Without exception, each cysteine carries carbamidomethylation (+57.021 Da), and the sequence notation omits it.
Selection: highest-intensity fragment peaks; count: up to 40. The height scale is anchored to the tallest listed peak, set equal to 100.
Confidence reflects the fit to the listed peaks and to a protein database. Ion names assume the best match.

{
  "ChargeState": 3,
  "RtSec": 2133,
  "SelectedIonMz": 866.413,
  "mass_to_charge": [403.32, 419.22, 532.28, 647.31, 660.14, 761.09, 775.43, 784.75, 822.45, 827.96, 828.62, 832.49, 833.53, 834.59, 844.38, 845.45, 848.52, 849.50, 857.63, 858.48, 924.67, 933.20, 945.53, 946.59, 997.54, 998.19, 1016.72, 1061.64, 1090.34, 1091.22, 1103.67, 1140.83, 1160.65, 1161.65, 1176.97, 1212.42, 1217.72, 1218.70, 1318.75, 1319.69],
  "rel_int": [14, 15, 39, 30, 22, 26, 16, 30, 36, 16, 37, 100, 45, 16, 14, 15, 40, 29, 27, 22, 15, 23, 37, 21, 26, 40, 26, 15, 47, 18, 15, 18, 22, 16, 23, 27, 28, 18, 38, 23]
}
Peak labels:
m/z 403.32: y3 +IDR
m/z 532.28: y4 +E
m/z 647.31: y5 +D
m/z 775.43: y6 +K
m/z 832.49: y7 +G
m/z 945.53: y8 +L
m/z 1016.72: y9 +A
m/z 1103.67: y10 +S
m/z 1160.65: y11 +G
m/z 1217.72: y12 +G
m/z 1318.75: y13 +T
m/z 660.14: y13++
m/z 933.20: y18++
m/z 997.54: y19++ +E
m/z 1061.64: y20++ +K
m/z 1090.34: y21++ +G
m/z 1140.83: y22++ +T
m/z 761.09: y22+++
m/z 784.75: y23+++ +A
m/z 419.22: b4
m/z 1212.42: b24++
m/z 844.38: b8-NH3
m/z 833.53: y7 isotope
m/z 946.59: y8 isotope
m/z 1161.65: y11 isotope
m/z 1218.70: y12 isotope
m/z 1319.69: y13 isotope
Candidate peptides:
- DMATGKEQSMTVTGGSALGKDEIDR: 99%
Elemental formula: C104H177N31O42S2
Calculated mass: 2596.2109 Da
Matched intensity: 69%
Source protein: Chaperone protein DnaK (dnaK, U1FCX6)
Neutral mass: 2596.217 Da
Residues the ladder does not order: D1-M2, Q8-V12, I23-D24

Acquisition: Source organism: Cutibacterium granulosum DSM 20700. Digested with trypsin. Acquired on Orbitrap Fusion Lumos with CID. Fragments were measured at unit resolution, so match them within 0.5 m/z.